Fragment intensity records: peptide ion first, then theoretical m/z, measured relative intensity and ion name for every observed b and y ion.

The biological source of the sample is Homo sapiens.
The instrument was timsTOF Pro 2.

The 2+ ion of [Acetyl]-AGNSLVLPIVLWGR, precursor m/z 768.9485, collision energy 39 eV
372.151 28 b_4
418.220 18 y_3
485.235 47 b_5
531.304 69 y_4
840.509 100 y_7
953.593 61 y_8
1165.746 51 y_10

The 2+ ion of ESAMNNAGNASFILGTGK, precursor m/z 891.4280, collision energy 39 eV
362.203 54 y_4
419.159 62 b_4
475.287 100 y_5
533.202 67 b_5
588.372 34 y_6
647.245 24 b_6
718.282 41 b_7
735.440 27 y_7
822.472 26 y_8
893.509 26 y_9
1047.416 54 b_11
1064.573 77 y_11
1135.611 66 y_12
1194.484 43 b_12
1249.654 27 y_13
1363.696 43 y_14

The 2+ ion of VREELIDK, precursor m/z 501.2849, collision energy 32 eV
256.177 13 b_2
262.140 14 y_2
375.224 2 y_3
385.219 11 b_3
488.308 8 y_4
514.262 100 b_4
617.350 12 y_5
627.346 50 b_5
740.430 10 b_6
746.393 10 y_6
855.457 16 b_7
902.494 6 y_7

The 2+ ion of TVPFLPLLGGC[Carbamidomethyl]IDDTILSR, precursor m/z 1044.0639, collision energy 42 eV
445.245 75 b_4
558.329 100 b_5
589.367 57 y_5
704.394 22 y_6
768.465 38 b_7
1149.557 23 y_10
1206.578 22 y_11
1319.662 52 y_12
1529.799 33 y_14

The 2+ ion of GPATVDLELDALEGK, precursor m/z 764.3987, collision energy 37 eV
327.166 31 b_4
426.235 39 b_5
446.261 19 y_4
517.298 6 y_5
541.262 100 b_6
632.325 18 y_6
654.346 25 b_7
745.409 23 y_7
874.452 24 y_8
987.536 24 y_9
1011.499 26 b_10
1102.563 12 y_10
1201.631 4 y_11
1302.679 27 y_12
1373.716 31 y_13

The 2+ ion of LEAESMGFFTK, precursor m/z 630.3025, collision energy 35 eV
243.134 57 b_2
248.160 53 y_2
314.171 58 b_3
395.229 53 y_3
530.246 23 b_5
542.297 39 y_4
599.319 65 y_5
718.308 32 b_7
730.359 59 y_6
817.391 99 y_7
946.434 34 y_8
1017.471 100 y_9
1146.514 12 y_10

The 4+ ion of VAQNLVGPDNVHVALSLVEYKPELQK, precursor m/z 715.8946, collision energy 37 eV
299.171 71 b_3
388.255 54 y_3
567.314 20 y_9++
614.351 93 y_5
625.367 64 b_6
742.446 58 y_6
779.441 27 b_8
877.496 54 y_15++
894.468 24 b_9
905.509 19 y_7
1034.552 70 y_8
1041.565 56 y_18++
1118.602 48 y_20++
1133.620 63 y_9
1168.136 100 y_21++
1246.704 55 y_10
1446.820 19 y_12
1616.926 36 y_14

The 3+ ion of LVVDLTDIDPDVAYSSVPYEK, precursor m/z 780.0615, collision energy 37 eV
486.737 100 y_8++
536.271 20 y_4
540.339 43 b_5
635.340 9 y_5
722.372 83 y_6
756.414 51 b_7
809.404 58 y_7
869.498 39 b_8
956.465 59 y_17++
972.467 83 y_8
984.525 26 b_9
1043.504 43 y_9
1196.604 20 b_11
1354.652 35 y_12